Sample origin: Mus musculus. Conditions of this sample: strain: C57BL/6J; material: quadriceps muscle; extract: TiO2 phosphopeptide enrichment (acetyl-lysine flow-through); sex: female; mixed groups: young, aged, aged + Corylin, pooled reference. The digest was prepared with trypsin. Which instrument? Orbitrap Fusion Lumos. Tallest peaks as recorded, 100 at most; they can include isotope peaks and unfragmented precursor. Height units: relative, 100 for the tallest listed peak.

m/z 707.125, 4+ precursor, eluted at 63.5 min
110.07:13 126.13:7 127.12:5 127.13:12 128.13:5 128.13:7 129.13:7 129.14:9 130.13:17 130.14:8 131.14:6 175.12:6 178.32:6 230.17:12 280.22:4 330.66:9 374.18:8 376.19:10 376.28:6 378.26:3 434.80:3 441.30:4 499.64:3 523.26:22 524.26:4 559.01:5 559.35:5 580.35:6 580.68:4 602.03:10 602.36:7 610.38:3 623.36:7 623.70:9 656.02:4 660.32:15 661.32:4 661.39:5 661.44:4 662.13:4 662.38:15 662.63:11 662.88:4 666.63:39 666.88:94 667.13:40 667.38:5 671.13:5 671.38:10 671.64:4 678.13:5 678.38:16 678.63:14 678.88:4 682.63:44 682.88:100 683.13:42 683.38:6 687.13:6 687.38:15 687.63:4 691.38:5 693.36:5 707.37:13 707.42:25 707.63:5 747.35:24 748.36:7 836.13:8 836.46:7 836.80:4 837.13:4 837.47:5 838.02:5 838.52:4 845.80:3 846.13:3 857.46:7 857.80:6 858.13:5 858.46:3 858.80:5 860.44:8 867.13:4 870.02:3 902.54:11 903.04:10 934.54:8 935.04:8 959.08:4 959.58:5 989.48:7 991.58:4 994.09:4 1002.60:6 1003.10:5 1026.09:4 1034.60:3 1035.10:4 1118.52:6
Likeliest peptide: (tmt)-K(tmt)VS(ph)IPRDIM(ox)IEELSHFSNR
P(correct): 0.99
Also possible: none found
Elemental formula: C115[13C]8H204N31[15N]2O38PS; Backbone bonds with an ion: 8 of 18; Protein: Myozenin-2 (Myoz2, Q9JJW5); Location: 35-53; Taxon: Mus musculus; Stretches of unproven order: K1-I10, S17-N18
Identified fragments:
Imm-H	110.07
reporter ion	126.13
reporter ion	127.12
reporter ion	127.13
reporter ion	128.13
reporter ion	128.13
reporter ion	129.13
reporter ion	129.14
reporter ion	130.13
reporter ion	130.14
reporter ion	131.14
y_1	175.12
whole tag	230.17
y_5++	330.66
y_6++	374.18
y_3	376.19
b_3-H3PO4++	378.26
b_4-H3PO4++	434.80
y_4	523.26
y_4 isotope	524.26
b_12+++	656.02
y_5	660.32
y_5 isotope	661.32
prec-H3PO4++++	682.63
prec-H3PO4++++ isotope	682.88
prec-H3PO4++++ 2nd isotope	683.13
prec-H3PO4++++ 3rd isotope	683.38
y_6	747.35
y_6 isotope	748.36
y_7	860.44
b_11-H3PO4++	870.02
b_12-H3PO4++	934.54
b_12-H3PO4++ isotope	935.04
y_8	989.48
b_14-H3PO4++	1034.60
b_14-H3PO4++ isotope	1035.10
y_9	1118.52